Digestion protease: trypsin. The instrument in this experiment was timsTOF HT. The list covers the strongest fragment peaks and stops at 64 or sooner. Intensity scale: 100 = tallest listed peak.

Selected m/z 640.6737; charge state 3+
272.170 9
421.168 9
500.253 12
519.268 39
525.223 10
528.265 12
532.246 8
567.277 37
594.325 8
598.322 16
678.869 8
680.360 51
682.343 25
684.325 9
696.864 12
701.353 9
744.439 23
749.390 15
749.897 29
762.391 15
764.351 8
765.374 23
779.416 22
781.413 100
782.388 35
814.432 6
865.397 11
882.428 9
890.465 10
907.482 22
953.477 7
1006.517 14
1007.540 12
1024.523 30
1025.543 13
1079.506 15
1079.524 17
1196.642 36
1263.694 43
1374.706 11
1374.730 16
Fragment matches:
567.28 → y4
680.36 → y5
781.41 → y6
1024.52 → y9
696.86 → y13^2
528.27 → b5
682.34 → b7
953.48 → b10
1006.52 → y9-H2O
1374.73 → y13-H2O
765.37 → b8-H2O
421.17 → internal-YQE
Candidates:
* LVGEEPGTLGSVTLYQEK (confidence 0.90)
PTMs: none
Elemental formula: C85H138N20O30
Calculated mass: 1918.9888 Da
Precursor mass error: +5.5 ppm
Share of listed intensity explained: 41%
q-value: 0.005
Measured neutral mass: 1918.999 Da
Residues whose order the peaks leave open: L1-E5, P6-G7, T8-L9, S11-V12, Y15-K18